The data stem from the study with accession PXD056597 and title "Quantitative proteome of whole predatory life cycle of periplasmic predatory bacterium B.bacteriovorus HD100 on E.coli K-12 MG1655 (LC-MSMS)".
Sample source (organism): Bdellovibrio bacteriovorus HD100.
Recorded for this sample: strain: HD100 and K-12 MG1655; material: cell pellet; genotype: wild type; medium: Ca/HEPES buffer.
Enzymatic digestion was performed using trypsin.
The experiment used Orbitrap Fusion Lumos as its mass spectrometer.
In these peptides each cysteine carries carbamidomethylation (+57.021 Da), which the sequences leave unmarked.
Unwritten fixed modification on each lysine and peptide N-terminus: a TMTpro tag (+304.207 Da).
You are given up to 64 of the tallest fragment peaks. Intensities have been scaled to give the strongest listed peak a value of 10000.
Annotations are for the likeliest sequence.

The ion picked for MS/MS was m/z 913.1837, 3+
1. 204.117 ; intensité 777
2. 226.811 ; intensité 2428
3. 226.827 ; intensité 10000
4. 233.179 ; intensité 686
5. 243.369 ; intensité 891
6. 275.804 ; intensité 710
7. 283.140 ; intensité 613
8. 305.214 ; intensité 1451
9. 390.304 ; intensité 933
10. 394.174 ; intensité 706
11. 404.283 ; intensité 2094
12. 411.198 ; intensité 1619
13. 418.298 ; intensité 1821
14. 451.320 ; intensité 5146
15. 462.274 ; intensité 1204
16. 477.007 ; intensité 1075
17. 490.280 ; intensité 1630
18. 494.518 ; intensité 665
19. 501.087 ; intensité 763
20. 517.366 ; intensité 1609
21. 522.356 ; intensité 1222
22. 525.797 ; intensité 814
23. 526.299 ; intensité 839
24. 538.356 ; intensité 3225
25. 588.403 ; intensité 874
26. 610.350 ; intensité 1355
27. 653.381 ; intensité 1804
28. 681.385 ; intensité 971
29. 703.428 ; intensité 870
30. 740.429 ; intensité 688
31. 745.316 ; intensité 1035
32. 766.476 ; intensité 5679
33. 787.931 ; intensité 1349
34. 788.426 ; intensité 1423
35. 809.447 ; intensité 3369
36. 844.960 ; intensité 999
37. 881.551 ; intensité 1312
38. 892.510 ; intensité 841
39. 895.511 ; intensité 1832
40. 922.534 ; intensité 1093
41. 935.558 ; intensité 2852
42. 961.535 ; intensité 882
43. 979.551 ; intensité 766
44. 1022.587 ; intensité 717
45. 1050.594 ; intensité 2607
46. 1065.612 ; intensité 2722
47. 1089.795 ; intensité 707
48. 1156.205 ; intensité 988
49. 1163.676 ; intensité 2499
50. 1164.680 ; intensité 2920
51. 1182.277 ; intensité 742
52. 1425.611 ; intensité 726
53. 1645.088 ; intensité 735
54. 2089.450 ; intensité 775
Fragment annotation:
451.320	y1
809.447	b5
538.356	y2
1164.680	y8
1065.612	y7
1050.594	b8
1163.676	b9
895.511	y5
653.381	y3
411.198	int. PANQ
305.214	intact tag
788.426	y12++ M+1
610.350	b3
787.931	y12++
922.534	b6
681.385	b4
961.535	b7-H2O
979.551	b7
283.140	int. PAN
Top candidate: TGFAQIGALPANQVGLELDSK, confident, 99%
Modified residues: only the fixed ones
Formula: C110[13C]14H203N27[15N]4O37
Error: -0.5 ppm
Explained intensity: 42%
Cleavages seen: 13 of 20
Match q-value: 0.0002
Protein match: Putative LysR-family transcriptional regulator (Bd3712, Q6MH47)
Protein's organism: Bdellovibrio bacteriovorus
Measured neutral mass: 2736.529 Da